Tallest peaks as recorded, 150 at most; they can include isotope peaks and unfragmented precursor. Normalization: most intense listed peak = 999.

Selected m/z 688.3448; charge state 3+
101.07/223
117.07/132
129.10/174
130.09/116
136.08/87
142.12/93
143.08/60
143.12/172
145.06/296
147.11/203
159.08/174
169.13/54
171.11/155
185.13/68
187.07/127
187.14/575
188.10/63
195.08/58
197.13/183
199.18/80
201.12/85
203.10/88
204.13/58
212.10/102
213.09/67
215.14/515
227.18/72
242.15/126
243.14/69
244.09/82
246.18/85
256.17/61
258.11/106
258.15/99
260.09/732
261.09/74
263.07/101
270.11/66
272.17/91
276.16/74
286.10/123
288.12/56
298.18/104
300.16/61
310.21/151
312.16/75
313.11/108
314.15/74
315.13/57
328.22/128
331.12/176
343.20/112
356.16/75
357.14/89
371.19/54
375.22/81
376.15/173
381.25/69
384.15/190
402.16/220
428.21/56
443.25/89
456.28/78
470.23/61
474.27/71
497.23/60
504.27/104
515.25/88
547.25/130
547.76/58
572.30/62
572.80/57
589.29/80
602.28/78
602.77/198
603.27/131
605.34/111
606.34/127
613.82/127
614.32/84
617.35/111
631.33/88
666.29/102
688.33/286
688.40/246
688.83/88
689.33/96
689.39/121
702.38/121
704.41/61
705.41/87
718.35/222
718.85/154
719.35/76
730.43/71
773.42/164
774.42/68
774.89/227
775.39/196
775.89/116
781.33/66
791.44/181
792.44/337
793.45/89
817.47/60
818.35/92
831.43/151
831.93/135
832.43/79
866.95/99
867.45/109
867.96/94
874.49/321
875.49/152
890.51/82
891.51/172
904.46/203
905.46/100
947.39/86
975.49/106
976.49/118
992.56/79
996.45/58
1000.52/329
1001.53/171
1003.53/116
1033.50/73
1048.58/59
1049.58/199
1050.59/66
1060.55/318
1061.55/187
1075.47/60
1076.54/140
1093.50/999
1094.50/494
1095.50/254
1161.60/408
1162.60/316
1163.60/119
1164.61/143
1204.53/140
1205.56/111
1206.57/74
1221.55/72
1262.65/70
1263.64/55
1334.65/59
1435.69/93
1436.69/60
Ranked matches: {"SGDAALVTLQPSKDMC(+71.04)VEK": "speculative"}
Observed mass: 2062.013 Da
Fragment annotation:
260.09 b3
145.06 b2
774.89 y13++
101.07 imm Q
402.16 b5
147.11 y1
775.39 y13++ isotope
384.15 b5-H2O
331.12 b4
129.10 y1-H2O
831.43 y14++
831.93 y14++ isotope
117.07 a2
130.09 y1-NH3
775.89 y13++ 2nd isotope
867.45 y15++ isotope
313.11 b4-H2O
258.15 y2-H2O
866.95 y15++
867.96 y15++ 2nd isotope
515.25 b6
375.22 y3
832.43 y14++ 2nd isotope
261.09 b3 isotope
276.16 y2
497.23 b6-H2O

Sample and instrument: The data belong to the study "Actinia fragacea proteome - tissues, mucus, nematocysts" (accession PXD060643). Material from Actinia fragacea was analysed. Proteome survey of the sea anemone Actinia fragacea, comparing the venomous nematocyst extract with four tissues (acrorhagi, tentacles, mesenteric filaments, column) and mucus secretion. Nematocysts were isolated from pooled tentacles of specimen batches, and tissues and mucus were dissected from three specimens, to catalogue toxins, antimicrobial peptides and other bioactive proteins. Sample conditions: extract: SDT buffer protein extract, trypsin digest. Digestion protease: trypsin. Spectra from Q Exactive HF, fragmentation method HCD.